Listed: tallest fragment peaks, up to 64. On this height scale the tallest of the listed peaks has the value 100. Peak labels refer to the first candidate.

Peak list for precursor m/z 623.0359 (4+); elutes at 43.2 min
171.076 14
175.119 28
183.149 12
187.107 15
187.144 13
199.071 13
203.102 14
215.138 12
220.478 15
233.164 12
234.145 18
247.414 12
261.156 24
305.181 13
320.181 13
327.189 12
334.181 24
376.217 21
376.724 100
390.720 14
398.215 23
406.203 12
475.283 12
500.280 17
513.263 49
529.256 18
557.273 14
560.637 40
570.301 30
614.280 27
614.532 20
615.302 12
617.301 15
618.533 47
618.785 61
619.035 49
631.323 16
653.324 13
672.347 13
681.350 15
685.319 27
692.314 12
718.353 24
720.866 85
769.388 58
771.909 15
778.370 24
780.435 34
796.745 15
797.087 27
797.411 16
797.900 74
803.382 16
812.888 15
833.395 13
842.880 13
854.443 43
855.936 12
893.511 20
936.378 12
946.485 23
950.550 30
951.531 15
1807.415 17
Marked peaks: 261.156 -> y3 +GGK, 398.215 -> y4 +H, 529.256 -> y5 +M, 692.314 -> y6 +Y, 187.107 -> y2-17, 199.071 -> b2-18, 618.533 -> precursor-18(4+), 618.785 -> precursor-17(4+), 619.035 -> precursor-17(4+) 13C
Leading candidate: ESQEHTKDLDKELDEYMHGGK
Match probability: 90%
Not ruled out: none close
Modified residues: none; Elemental formula: C104H161N29O40S; Mass error: -1.3 ppm; Explained intensity: 17%; Bond coverage: 4 of 20; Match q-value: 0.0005; Source protein: Phosphorylated adapter RNA export protein (PHAX, Q9H814); Taxon: Homo sapiens; Measured neutral mass: 2488.114 Da
Likely co-fragmented peptide: VGERQPLLGPPESMREHVVAASK, charge 4, m/z 622.59; its peaks: 234.145 -> y2, 305.181 -> y3, 376.217 -> y4, 570.301 -> b5, 780.435 -> b7

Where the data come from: Sample from Homo sapiens. Recorded for this sample: strain: HEK293; material: cell lysate; extract: GFP-Trap affinity pull-down. Protease used: trypsin. Fragmentation was carried out by HCD, with Q Exactive HF-X as the instrument.